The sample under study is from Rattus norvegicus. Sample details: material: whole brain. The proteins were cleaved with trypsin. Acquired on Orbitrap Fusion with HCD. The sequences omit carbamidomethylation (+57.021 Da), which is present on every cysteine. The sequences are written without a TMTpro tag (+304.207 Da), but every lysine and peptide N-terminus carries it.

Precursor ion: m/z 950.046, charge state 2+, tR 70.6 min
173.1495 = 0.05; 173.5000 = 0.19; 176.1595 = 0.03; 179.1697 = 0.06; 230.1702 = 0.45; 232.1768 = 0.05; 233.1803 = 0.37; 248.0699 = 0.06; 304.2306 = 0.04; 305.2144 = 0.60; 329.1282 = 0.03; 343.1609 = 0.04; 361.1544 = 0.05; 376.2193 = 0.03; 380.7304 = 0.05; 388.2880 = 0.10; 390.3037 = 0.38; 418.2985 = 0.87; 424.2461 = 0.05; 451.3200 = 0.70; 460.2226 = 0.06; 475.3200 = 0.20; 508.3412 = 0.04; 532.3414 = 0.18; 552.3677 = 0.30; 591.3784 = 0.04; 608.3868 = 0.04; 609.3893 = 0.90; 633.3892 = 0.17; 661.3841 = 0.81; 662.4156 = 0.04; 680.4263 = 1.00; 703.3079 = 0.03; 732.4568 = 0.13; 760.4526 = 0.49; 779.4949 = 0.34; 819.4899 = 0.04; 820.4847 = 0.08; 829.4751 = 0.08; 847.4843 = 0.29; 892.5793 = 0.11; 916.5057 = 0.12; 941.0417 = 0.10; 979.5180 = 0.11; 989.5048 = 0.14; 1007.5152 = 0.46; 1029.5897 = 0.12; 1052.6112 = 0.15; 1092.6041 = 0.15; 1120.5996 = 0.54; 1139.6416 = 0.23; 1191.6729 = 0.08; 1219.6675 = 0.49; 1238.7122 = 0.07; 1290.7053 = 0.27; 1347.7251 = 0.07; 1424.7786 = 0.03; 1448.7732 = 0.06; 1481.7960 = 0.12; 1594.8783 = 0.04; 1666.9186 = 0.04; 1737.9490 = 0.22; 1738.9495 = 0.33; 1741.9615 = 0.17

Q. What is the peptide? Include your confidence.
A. LGGEVSCLVAGTK
Reliability: 99%

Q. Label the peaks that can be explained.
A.
451.3200  y1
552.3677  y2
609.3893  y3
680.4263  y4
779.4949  y5
892.5793  y6
1052.6112  y7
1139.6416  y8
1238.7122  y9
1424.7786  y11
1481.7960  y12
418.2985  b1
475.3200  b2
532.3414  b3
661.3841  b4
760.4526  b5
847.4843  b6
1007.5152  b7
1120.5996  b8
1219.6675  b9
1290.7053  b10
1347.7251  b11
1448.7732  b12
591.3784  y3-H2O
662.4156  y4-H2O
829.4751  b6-H2O
989.5048  b7-H2O
390.3037  a1
633.3892  a4
732.4568  a5
819.4899  a6
979.5180  a7
1092.6041  a8
1191.6729  a9
941.0417  p-H2O²⁺
248.0699  internal SC
343.1609  internal GGEV
361.1544  internal SCL
460.2226  internal VSCL
305.2144  whole tag

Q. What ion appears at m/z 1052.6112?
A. The peak at m/z 1052.6112 belongs to y7, i.e. the last 7 residues (CLVAGTK), charge 1+.

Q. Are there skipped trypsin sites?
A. No, none.